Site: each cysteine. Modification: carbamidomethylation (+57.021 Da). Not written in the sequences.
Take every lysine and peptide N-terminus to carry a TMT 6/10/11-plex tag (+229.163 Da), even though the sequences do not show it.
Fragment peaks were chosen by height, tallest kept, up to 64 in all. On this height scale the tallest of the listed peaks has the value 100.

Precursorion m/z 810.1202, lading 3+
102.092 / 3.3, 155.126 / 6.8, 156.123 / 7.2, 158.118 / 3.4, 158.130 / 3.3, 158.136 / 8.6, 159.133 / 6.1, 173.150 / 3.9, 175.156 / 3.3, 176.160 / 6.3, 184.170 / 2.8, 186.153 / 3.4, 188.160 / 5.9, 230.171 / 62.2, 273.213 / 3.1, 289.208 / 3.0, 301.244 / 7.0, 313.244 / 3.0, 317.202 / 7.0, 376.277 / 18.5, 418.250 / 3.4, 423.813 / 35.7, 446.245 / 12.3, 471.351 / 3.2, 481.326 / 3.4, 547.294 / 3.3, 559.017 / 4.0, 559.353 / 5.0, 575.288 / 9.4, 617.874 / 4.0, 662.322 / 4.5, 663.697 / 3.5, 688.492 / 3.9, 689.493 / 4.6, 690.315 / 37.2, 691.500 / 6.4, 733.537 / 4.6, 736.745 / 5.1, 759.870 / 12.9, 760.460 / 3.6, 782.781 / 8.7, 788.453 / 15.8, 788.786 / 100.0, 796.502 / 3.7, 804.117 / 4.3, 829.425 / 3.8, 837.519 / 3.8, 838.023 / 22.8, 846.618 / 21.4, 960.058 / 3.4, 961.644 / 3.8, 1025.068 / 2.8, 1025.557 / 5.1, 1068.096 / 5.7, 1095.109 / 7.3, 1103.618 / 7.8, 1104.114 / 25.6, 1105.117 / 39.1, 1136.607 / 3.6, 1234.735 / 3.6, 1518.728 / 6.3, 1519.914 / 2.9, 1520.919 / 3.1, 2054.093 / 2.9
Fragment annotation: y1 at 376.277 | y2 at 733.537 | y3 at 846.618 | y3(2+) at 423.813 | y4 at 961.644 | y4(2+) at 481.326 | y7 at 1234.735 | y7(2+) at 617.874 | y8(2+) at 796.502 | b1 at 317.202 | b2 at 446.245 | b3 at 575.288 | b4 at 690.315 | b10-CH4SO at 1518.728 | a1 at 289.208 | a2 at 418.250 | a3 at 547.294 | a4 at 662.322 | precursor-CH4SO(3+) at 788.786 | precursor-H2O(3+) at 804.117 | intact tag at 230.171
Best candidate: SEEDM(ox)KGSEDLKK (almost certain, 99%)
Modified residues: oxidation on M5
Theoretical neutral mass: 2427.3338 Da
Share of listed intensity explained: 54%
Cleavages seen: 10 of 12
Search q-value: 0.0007
Protein: Myoglobin (Mb, P04247)
Location: 52-64
Neutral mass: 2427.339 Da
Order taken from the database: G7-E9

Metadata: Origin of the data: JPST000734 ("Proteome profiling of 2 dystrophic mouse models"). Species: Mus musculus. Conditions of this sample: strain: C57BL/6 background; material: tibialis anterior muscle; health: mixed: healthy and Duchenne muscular dystrophy models; time: 16 weeks of age; multiplexed genotypes: wild type, mdx, mdx52 (3 mice each); fraction: IEF fraction 57. The peptides result from digestion with trypsin. Spectra were recorded on Q Exactive using HCD fragmentation.